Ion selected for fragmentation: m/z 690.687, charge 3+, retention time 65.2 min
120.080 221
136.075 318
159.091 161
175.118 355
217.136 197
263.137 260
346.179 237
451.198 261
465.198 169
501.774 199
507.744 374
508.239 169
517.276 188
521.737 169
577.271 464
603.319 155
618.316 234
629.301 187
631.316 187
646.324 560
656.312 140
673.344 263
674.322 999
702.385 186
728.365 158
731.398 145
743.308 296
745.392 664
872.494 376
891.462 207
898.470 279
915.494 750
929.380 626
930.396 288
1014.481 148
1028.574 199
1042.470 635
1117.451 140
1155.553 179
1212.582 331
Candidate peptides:
1. YGEGHQAWIIGIVEK(+43.01)GNR (strong, 90%)
Mods: carbamylation on K15
Calculated mass: 2069.0443 Da
Intensity explained: 56%
Backbone bonds with an ion: 11 of 17
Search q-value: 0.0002
Species: Homo sapiens
Neutral mass: 2069.039 Da
Peak annotations:
175.118 → y1
346.179 → y3
517.276 → y4
646.324 → y5
745.392 → y6
915.494 → y8
1028.574 → y9
743.308 → b7
929.380 → b8
465.198 → b8++
1042.470 → b9
521.737 → b9++
1155.553 → b10
1212.582 → b11
891.462 → b16++
629.301 → y5-NH3
728.365 → y6-NH3
898.470 → y8-NH3
1014.481 → a9
136.075 → imm(Y)
159.091 → imm(W)

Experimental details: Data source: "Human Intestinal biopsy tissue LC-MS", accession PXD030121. The sample was taken from Homo sapiens. Experimental condition: material: colon biopsy tissue; clinical group: severe ulcerative colitis; treatment: none (no infliximab history). Proteins were cut into peptides with trypsin. Setup: Orbitrap Exploris 480, HCD.